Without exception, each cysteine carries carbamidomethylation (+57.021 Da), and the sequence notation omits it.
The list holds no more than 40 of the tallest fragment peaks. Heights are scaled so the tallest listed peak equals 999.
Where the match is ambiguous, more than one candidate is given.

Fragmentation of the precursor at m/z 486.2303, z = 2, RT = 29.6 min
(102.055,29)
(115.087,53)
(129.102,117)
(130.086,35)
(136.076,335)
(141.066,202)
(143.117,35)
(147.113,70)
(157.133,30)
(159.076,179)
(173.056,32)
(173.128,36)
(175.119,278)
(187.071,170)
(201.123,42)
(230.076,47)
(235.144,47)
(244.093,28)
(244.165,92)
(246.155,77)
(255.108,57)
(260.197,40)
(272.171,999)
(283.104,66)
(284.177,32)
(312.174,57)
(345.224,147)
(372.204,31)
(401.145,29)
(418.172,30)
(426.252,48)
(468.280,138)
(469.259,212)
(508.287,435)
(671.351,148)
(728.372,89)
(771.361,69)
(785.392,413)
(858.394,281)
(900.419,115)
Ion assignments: y1 +R = 175.119, y2 +A = 246.155, y3 +V = 345.224, y4 +Y = 508.287, y5 +Y = 671.351, y6 +G = 728.372, y7 +G = 785.392, y8 +D = 900.419, b2 +AD = 187.071, b3 +G = 244.093, b4-H2O = 283.104, a2 = 159.076, int(DG) = 173.056, int(DGG) = 230.076, imm. Y = 136.076
Best candidate: ADGGYYVAR
Chance of being right: 90%
Molecular formula: C43H62N12O14
Monoisotopic mass: 970.4508 Da
Precursor error: -4.9 ppm
Explained intensity: 48%
Backbone bonds with an ion: 8 of 8
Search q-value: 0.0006
Protein match: D-isomer specific 2-hydroxyacid dehydrogenase NAD-binding domain-containing protein (AXG93_163s1370, A0A176VCB6)
Neutral mass: 970.446 Da

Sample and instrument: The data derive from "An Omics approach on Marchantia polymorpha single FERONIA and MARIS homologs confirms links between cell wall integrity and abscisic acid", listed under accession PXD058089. The sample originates from Marchantia polymorpha. The sample was digested using trypsin. The measurements used Q Exactive Plus as the mass spectrometer and HCD for fragmentation.